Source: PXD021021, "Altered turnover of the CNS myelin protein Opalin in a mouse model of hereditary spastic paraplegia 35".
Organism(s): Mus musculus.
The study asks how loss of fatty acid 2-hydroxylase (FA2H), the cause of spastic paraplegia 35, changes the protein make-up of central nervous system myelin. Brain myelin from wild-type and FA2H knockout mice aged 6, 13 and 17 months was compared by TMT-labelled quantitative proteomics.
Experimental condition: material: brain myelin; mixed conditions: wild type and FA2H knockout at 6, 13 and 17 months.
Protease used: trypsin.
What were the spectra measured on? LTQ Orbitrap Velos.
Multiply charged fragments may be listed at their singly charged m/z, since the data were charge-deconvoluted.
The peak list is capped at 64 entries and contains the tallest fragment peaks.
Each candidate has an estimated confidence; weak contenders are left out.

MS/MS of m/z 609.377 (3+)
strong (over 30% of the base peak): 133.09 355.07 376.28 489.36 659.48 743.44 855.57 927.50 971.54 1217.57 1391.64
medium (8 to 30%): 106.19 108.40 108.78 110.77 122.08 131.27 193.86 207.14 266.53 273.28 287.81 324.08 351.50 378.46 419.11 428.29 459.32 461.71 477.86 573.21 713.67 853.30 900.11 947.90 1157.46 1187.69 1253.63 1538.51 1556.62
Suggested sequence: (+229.16)-VWVEVEPVGLLK(+229.16)
Match probability: 0.90
Alternatives: none
Molecular formula: C82[13C]8H146N16[15N]2O21 | Protein's organism: Mus musculus | Measured neutral mass: 1825.109 Da
Fragment assignments:
* 376.28 = y1
* 489.36 = y2
* 659.48 = y4
* 855.57 = y6
* 428.29 = y6++
* 743.44 = b4
* 971.54 = b6